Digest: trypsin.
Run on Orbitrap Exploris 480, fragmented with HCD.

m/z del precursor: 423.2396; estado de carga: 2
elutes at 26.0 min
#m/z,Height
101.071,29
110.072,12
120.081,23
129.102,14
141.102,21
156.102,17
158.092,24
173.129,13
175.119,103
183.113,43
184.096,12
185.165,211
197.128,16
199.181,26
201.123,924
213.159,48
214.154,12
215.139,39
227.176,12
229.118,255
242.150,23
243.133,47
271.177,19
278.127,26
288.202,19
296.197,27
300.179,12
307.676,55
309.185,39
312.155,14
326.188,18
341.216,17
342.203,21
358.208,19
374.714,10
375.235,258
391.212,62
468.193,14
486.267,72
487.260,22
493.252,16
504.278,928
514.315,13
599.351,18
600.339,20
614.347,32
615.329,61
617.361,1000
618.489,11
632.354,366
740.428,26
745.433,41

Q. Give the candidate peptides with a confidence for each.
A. DLIESIR
ID confidence: 99%
Other contenders: nothing close

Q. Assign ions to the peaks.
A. [(617.361, "y(5)+"), (504.278, "y(4)+"), (201.123, "a(2)+"), (375.235, "y(3)+"), (229.118, "b(2)+"), (175.119, "y(1)+"), (486.267, "y(4)-H2O+"), (243.133, "IE internal"), (215.139, "IE-CO internal"), (309.185, "y(5)++"), (199.181, "LI-CO internal"), (158.092, "y(1)-NH3+"), (342.203, "b(3)+"), (600.339, "y(5)-NH3+"), (271.177, "y(2)-NH3+"), (358.208, "y(3)-NH3+"), (288.202, "y(2)+"), (599.351, "y(5)-H2O+"), (227.176, "LI internal"), (300.179, "y(5)-H2O++")]
Another precursor seems to contribute: VIQILCR (2+), giving b(2)+ 213.159, y(2)+ 278.127, b(3)+ 341.216, y(3)+ 391.212, y(5)+ 632.354, y(6)+ 745.433